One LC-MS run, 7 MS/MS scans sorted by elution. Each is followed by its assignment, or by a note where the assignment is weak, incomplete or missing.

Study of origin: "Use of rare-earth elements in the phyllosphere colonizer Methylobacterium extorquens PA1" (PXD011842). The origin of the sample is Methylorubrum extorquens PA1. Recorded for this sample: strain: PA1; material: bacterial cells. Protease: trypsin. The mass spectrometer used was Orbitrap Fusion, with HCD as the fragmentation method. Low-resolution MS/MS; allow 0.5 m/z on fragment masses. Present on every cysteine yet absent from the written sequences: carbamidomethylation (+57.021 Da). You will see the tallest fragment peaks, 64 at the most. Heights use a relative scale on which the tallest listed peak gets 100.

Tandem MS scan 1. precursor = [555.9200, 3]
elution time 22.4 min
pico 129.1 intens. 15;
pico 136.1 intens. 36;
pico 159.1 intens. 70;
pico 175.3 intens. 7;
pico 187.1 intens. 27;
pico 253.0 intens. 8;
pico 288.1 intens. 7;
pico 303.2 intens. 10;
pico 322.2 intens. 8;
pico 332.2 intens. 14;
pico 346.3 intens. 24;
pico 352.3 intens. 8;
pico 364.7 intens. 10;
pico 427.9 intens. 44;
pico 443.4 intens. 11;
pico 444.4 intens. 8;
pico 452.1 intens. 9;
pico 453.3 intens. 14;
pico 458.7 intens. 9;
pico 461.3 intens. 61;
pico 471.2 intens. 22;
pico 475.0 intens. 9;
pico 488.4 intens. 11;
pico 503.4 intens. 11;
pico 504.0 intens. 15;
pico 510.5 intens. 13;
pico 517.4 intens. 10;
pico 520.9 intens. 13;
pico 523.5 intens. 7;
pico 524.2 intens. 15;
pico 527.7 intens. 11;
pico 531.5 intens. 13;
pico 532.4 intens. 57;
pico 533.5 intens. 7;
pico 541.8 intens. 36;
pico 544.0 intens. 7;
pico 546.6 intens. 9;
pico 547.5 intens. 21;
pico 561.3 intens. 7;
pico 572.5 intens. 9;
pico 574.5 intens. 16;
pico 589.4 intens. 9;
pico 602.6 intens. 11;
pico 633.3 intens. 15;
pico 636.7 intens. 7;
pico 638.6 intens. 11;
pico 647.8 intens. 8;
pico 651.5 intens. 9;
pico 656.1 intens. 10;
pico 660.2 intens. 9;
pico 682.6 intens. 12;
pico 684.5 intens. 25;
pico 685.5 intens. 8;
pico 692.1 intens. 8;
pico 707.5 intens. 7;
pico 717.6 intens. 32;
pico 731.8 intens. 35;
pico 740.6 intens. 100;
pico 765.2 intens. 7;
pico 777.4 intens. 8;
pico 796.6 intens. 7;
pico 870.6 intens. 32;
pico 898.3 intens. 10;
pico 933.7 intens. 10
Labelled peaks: 175.3 -> y1 +R; 346.3 -> y3 +GN; 461.3 -> y4 +N[Deamidated]; 532.4 -> y5 +A; 633.3 -> y6 +T; 796.6 -> y7 +Y; 692.1 -> y12++; 740.6 -> y13++ +P; 187.1 -> b2 +SV; 684.5 -> b6; 870.6 -> b8 +AD; 517.4 -> b9++ +Y; 159.1 -> a2; 136.1 -> imm Y; 533.5 -> y5 isotope; 685.5 -> b6 isotope
Top hit: SVPREDADYTAN[Deamidated]GNR
Assignment confidence: high, 95%
Alternative assignments: none in contention

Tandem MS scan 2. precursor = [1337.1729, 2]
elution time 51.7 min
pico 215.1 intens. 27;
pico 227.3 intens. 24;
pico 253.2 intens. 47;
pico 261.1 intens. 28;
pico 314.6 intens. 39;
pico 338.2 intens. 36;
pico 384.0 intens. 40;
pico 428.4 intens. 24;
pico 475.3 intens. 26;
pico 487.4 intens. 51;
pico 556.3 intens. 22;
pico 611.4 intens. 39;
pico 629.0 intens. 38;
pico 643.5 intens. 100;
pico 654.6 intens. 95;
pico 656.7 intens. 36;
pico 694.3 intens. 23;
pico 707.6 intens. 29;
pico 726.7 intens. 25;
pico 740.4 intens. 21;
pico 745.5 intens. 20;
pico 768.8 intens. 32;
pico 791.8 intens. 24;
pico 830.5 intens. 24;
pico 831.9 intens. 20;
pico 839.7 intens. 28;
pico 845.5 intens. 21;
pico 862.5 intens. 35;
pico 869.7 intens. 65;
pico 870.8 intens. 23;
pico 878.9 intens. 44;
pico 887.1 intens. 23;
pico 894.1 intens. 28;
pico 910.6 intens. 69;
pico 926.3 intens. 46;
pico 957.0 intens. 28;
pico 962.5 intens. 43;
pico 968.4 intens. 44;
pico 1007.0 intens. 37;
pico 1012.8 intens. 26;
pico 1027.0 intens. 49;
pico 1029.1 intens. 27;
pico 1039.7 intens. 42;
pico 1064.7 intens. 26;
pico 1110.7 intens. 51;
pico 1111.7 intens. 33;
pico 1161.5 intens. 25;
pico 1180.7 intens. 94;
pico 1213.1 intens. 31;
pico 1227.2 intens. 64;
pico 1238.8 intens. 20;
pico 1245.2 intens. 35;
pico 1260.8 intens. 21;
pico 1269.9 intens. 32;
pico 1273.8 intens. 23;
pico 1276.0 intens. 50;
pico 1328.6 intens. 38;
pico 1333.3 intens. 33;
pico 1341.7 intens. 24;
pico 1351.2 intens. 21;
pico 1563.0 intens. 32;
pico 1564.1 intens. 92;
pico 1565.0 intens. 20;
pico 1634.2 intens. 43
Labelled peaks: 475.3 -> y4; 643.5 -> y6 +PA; 869.7 -> y8 +PE; 1563.0 -> y15; 1634.2 -> y16 +A; 314.6 -> b3 +IAE; 611.4 -> b6 +PEA; 740.4 -> b7 +E; 839.7 -> b8 +V; 968.4 -> b9 +E; 1039.7 -> b10 +A; 1110.7 -> b11 +A; 1328.6 -> p-NH3++; 870.8 -> y8 isotope; 1111.7 -> b11 isotope
Top hit: IAEPEAEVEAAPEPVAAEPEPAAEKK via the M+1 peak
Assignment confidence: high, 90%
Alternative assignments: none in contention

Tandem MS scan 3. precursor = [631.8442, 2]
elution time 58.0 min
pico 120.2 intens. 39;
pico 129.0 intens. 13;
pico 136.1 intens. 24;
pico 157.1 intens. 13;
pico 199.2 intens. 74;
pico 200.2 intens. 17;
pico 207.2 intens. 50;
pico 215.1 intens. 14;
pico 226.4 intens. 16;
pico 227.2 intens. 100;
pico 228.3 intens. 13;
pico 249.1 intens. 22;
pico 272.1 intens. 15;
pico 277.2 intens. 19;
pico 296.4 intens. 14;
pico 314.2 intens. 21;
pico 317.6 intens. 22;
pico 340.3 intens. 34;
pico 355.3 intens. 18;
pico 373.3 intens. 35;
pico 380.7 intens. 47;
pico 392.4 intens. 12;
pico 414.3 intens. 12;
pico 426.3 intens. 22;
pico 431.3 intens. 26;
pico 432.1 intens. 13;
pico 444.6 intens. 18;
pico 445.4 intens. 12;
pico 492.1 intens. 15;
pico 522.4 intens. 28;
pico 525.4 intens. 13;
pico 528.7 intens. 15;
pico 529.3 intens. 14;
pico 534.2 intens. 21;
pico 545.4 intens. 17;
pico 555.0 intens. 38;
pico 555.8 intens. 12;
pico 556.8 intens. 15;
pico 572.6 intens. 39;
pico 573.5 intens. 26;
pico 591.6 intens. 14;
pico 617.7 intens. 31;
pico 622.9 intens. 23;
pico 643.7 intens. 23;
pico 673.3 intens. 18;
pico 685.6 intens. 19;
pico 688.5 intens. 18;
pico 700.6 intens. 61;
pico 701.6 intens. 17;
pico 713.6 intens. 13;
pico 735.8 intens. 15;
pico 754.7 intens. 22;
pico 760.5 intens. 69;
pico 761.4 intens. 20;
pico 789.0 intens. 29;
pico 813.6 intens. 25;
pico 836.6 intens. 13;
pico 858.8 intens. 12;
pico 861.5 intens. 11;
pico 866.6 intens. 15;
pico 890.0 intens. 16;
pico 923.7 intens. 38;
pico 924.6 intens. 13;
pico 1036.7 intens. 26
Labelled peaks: 373.3 -> y3 +TPR; 444.6 -> y4 +A; 572.6 -> y5 +Q; 700.6 -> y6 +Q; 813.6 -> y7 +I; 355.3 -> y3-H2O; 431.3 -> b4-H2O; 207.2 -> a2; 120.2 -> imm F; 701.6 -> y6 isotope
Top hit: SFTLIQQATPR via the M+1 peak
Assignment confidence: low, 50%
Alternative assignments: LLIYPEQMQK [very low, 5%]; other [low, 45%]

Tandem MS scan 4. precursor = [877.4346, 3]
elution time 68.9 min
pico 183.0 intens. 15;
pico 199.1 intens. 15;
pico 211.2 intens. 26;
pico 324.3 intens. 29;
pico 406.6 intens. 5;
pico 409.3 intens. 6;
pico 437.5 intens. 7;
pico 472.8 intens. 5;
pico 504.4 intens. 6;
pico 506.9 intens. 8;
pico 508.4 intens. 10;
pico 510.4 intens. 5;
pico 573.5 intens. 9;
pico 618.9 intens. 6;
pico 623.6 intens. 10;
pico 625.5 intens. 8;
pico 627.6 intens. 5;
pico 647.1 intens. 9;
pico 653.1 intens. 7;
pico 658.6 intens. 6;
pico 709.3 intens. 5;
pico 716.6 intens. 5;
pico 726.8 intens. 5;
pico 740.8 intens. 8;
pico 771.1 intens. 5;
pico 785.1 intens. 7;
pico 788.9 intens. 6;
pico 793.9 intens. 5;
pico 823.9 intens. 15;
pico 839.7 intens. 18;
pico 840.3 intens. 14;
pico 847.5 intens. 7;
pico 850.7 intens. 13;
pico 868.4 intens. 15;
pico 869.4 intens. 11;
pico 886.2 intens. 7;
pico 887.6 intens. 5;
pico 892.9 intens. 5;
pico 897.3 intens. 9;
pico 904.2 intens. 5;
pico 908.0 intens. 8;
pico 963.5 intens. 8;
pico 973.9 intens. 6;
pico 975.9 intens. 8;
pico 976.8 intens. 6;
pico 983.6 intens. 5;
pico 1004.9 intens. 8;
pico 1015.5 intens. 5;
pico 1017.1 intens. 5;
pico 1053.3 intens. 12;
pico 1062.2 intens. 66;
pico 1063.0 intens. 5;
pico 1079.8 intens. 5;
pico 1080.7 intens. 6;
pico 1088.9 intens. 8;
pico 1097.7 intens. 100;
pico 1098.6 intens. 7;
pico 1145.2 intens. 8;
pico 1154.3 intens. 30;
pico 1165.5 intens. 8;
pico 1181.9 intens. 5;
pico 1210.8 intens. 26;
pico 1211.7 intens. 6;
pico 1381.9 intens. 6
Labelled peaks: 975.9 -> y17++; 1004.9 -> y18++ +G; 1062.2 -> y19++ +N[Deamidated]; 1097.7 -> y20++ +A; 1154.3 -> y21++ +I; 1210.8 -> y22++ +L; 211.2 -> b2 +IP; 324.3 -> b3 +L; 508.4 -> b5 +IA; 623.6 -> b6 +N[Deamidated]; 1145.2 -> y21-H2O++; 183.0 -> a2
Top hit: IPLIAN[Deamidated]GTIDLECGSTTNNADRQR
Assignment confidence: low, 60%
Alternative assignments: IPLIANGTIDLECGSTTNN[Deamidated]ADRQR [very low, 10%]; IPLIANGTIDLECGSTTN[Deamidated]NADRQR [very low, 10%]; other [very low, 20%]

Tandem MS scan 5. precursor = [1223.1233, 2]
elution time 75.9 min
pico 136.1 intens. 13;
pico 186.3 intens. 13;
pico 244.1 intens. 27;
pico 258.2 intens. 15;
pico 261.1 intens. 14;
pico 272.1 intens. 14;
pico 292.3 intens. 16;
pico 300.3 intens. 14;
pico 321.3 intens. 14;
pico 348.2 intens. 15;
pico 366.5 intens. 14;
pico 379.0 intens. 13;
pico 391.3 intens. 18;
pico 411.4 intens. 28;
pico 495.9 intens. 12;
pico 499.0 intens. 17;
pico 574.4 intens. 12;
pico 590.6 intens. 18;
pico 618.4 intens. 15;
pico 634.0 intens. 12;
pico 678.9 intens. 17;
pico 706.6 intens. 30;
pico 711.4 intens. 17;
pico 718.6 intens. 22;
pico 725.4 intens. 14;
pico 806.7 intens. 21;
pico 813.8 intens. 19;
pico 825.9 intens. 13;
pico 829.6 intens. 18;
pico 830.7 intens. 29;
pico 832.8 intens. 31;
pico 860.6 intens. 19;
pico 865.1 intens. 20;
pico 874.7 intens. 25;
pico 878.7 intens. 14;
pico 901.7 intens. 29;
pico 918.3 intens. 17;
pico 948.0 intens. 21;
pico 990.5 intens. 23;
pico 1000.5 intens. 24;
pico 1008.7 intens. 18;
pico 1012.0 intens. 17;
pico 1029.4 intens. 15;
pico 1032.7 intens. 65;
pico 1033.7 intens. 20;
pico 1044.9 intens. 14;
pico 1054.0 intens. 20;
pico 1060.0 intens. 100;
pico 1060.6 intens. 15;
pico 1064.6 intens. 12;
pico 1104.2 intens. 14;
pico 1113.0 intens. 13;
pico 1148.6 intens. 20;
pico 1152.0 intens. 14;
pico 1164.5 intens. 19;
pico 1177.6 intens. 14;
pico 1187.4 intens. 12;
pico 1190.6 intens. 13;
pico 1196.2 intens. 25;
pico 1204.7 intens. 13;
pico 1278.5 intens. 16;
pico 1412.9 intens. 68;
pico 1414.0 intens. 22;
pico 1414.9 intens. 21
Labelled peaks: no assignments
Top hit: unknown

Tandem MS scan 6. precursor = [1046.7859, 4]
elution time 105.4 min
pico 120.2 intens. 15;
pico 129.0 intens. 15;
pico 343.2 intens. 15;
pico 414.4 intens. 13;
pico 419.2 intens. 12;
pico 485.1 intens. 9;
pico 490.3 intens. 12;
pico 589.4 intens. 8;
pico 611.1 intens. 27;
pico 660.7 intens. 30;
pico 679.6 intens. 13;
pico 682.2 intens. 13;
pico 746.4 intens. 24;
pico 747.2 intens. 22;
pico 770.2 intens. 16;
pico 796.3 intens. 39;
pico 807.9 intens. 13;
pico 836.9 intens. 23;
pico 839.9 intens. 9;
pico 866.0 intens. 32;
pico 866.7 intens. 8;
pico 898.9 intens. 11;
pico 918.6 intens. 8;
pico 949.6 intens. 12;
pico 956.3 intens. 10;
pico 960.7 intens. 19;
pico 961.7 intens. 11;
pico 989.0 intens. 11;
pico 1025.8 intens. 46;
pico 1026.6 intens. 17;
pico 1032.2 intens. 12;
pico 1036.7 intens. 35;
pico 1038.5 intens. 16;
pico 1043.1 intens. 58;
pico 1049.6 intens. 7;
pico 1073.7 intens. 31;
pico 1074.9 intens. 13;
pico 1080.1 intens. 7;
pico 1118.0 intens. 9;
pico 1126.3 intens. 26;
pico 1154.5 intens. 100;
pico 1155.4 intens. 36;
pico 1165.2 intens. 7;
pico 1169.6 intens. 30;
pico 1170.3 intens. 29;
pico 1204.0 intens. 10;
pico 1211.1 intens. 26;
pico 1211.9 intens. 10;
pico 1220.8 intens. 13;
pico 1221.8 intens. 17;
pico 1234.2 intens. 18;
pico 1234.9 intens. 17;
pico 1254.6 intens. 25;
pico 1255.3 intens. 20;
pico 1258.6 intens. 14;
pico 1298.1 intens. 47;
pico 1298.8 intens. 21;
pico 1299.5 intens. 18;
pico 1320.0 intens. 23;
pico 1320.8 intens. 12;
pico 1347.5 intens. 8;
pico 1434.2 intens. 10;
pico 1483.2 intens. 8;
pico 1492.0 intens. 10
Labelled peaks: 419.2 -> y4; 490.3 -> y5 +A; 949.6 -> y9; 682.2 -> y12++ +WKV; 1025.8 -> y18++; 1154.5 -> y21++ +GSL; 1211.1 -> y22++ +I; 1298.1 -> y24++ +SS; 1483.2 -> y28++; 1169.6 -> y33+++; 1234.2 -> y35+++ +GH; 343.2 -> b3 +[Carbamyl]-AID; 414.4 -> b4 +A; 679.6 -> b7 +AGH; 960.7 -> b10 +PAL; 1073.7 -> b11 +L; 1220.8 -> b12 +F; 611.1 -> b12++; 660.7 -> b13++ +V; 796.3 -> b16++ +DGV; 1118.0 -> b32+++; 1165.2 -> b33-H2O+++; 836.9 -> y23+++ or b25+++; 839.9 -> b17++ or y15++; 898.9 -> y25+++ or b27+++; 1254.6 -> b25++ or y23++; 1320.0 -> b13 or y38+++; 1492.0 -> y13 or b15; 120.2 -> imm F; 961.7 -> b10 isotope; 1074.9 -> b11 isotope
Top hit: [Carbamyl]-AIDAAGHPALLFVDGVSSIGSLPFKADEWKVDCAIAGSQK
Assignment confidence: moderate, 80%
Alternative assignments: other [very low, 20%]

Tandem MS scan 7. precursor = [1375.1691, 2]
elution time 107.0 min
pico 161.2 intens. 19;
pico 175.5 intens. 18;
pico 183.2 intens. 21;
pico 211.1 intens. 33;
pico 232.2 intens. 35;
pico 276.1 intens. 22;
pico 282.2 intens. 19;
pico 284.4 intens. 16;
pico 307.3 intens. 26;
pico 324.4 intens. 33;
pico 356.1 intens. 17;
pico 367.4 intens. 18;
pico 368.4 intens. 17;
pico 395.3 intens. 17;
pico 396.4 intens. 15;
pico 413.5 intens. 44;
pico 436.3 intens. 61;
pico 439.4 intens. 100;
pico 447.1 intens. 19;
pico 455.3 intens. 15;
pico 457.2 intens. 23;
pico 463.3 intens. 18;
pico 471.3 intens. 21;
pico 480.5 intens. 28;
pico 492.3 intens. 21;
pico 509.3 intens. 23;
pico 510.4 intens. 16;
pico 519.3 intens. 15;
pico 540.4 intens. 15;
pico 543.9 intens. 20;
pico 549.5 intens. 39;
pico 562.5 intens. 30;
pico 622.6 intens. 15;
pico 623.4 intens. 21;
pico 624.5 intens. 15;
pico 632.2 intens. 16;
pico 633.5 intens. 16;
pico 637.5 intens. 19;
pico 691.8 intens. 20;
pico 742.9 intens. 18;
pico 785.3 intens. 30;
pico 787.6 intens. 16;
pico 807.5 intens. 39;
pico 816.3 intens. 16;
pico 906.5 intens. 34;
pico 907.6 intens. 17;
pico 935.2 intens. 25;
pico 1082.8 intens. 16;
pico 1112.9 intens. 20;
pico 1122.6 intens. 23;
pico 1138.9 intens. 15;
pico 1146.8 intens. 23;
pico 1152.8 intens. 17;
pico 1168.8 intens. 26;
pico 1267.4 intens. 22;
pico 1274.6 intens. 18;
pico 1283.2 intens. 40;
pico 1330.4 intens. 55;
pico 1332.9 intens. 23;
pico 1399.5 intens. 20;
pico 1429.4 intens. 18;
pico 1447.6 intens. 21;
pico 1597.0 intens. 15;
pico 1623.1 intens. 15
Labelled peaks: 276.1 -> y2 +EK; 436.3 -> y3 +C; 549.5 -> y4 +L; 807.5 -> y6 +EE; 906.5 -> y7 +V; 1597.0 -> y14; 282.2 -> b3 +ALP; 395.3 -> b4 +L; 623.4 -> b6 +LD; 1152.8 -> b11; 1330.4 -> y24-H2O++; 367.4 -> a4; 480.5 -> a5; 907.6 -> y7 isotope
Top hit: ALPLLDLTDLSDACTTAAVEELCEK via the M+1 peak
Assignment confidence: high, 90%
Alternative assignments: none in contention